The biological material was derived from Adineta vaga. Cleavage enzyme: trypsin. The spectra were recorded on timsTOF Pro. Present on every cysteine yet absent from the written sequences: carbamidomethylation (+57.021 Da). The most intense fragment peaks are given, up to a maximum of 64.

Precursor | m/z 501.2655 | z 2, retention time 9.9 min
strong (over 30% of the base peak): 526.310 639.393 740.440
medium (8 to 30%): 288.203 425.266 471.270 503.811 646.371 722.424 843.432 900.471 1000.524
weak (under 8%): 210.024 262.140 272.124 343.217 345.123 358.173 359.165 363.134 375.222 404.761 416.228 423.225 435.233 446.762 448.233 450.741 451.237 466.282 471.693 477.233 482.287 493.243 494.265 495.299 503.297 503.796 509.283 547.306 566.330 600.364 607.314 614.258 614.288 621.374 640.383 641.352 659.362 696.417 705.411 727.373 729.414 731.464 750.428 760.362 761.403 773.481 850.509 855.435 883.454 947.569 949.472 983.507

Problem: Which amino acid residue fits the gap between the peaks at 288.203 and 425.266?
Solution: The spacing comes out at 137.063. That corresponds to histidine (H), residue mass 137.059.

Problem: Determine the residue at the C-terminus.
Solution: It is arginine (R).

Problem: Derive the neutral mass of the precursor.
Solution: Neutral mass: 1000.516 Da; formula: (m/z − 1.00728) × 2.

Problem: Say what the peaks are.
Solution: 288.203 = y2 +LR; 425.266 = y3 +H; 526.310 = y4 +T; 639.393 = y5 +I; 740.440 = y6 +T; 900.471 = y7 +C; 450.741 = y7++; 363.134 = b3 +TCT; 509.283 = y4-NH3; 722.424 = y6-H2O; 883.454 = y7-NH3; 345.123 = b3-H2O

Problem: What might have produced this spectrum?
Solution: TCTITHLR
Estimated probability: 0.99
Runners-up: none in contention